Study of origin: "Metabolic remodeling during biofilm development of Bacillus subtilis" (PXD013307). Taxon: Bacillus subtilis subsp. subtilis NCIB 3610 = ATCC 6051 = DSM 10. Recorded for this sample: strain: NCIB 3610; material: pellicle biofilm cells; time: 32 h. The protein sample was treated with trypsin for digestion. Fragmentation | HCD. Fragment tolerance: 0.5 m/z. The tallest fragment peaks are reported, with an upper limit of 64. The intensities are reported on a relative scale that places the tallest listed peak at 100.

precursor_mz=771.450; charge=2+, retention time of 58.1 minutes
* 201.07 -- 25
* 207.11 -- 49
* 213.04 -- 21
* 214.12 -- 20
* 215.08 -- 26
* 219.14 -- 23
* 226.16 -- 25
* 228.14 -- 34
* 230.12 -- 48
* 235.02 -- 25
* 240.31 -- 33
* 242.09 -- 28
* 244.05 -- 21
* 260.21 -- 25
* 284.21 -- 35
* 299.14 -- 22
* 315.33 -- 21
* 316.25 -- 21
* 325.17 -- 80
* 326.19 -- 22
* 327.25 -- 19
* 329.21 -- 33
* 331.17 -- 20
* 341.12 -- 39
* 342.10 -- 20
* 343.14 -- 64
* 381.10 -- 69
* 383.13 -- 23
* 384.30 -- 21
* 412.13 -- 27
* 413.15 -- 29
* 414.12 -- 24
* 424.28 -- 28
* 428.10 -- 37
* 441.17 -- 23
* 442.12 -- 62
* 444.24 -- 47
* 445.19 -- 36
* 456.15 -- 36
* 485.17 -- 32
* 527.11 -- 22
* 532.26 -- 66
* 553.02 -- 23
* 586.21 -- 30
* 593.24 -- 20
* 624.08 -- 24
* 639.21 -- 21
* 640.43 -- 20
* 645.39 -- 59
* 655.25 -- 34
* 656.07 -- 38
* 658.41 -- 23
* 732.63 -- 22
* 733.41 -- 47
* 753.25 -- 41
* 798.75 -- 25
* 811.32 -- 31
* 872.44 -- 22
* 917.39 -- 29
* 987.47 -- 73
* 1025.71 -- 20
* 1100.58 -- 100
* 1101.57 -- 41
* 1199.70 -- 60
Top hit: ITQVLDNIISNALK, 0.99
Modifications: none; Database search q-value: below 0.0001; From protein: Sensor histidine kinase WalK (walK, Q45614); Residues: 493-506; Organism: Bacillus subtilis; Neutral mass: 1540.885 Da
Peaks accounted for: b2 215.08, y2-H2O 242.09, y2 260.21, b3-H2O 325.17, y3 331.17, b3 343.14, b4-H2O 424.28, b4 442.12, y5 532.26, y6 645.39, y8 872.44, y9 987.47, y10 1100.58, y10 13C 1101.57, y11 1199.70